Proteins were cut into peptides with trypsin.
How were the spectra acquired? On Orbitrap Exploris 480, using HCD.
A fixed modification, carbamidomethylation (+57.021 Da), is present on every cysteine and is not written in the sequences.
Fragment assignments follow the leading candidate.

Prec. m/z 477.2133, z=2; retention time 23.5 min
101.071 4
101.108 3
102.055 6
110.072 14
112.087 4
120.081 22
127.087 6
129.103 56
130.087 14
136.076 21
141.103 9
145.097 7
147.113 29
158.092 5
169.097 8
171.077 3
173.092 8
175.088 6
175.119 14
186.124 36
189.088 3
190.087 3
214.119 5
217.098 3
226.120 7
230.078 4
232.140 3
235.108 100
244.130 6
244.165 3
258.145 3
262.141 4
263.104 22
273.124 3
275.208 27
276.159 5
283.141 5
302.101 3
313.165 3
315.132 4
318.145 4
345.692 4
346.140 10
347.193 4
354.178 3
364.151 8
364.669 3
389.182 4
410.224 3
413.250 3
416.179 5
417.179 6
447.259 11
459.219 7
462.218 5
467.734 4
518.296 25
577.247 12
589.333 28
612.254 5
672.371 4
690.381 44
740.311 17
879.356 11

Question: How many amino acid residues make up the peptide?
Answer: The peptide has 8 residues.

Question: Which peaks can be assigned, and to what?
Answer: imm. K = 101.108, imm. E = 102.055, y1-H2O = 129.103, y1-NH3 = 130.087, imm. Y = 136.076, y1 = 147.113, a2 = 186.124, b2 = 214.119, y2-H2O = 258.145, y2 = 276.159, internal N(deam)DA = 302.101, y3 = 347.193, y4 = 462.218, y5 = 577.247, y6 = 740.311

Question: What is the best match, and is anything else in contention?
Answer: NVYN(deam)DAEK
Estimated confidence: very high, 99%

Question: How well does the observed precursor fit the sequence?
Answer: Theoretical m/z = 477.2142, thus error = -1.8 ppm.